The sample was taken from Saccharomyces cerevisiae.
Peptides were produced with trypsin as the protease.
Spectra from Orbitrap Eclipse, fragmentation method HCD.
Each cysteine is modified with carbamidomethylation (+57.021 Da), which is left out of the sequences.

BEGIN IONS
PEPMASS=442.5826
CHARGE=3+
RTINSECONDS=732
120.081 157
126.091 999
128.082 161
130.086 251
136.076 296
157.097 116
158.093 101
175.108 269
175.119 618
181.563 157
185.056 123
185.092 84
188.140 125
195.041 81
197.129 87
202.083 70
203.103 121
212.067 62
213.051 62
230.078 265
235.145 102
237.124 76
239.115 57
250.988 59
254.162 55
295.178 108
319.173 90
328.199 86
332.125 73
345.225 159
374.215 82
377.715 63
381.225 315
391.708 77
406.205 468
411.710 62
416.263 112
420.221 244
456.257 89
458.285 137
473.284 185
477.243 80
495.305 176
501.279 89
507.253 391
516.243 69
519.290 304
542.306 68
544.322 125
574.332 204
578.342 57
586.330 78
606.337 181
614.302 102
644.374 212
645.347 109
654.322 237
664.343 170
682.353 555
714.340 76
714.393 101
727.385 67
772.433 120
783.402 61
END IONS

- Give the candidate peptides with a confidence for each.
  ELRPQQTQK(ac)R
Estimated probability: 99%

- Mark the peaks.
  126.09	Imm-K(ac)-NH3
158.09	y(1)-NH3
175.12	y(1)
328.20	y(2)-NH3
345.23	y(2)
381.23	b(3)-H2O
456.26	y(3)-NH3
473.28	y(3)
542.31	y(8)^2+
574.33	y(4)
606.34	b(5)-H2O

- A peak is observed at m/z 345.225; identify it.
  m/z 345.225 is due to y(2), that is, the last 2 residues (KR), charge 1+.

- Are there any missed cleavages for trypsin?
  No missed cleavages.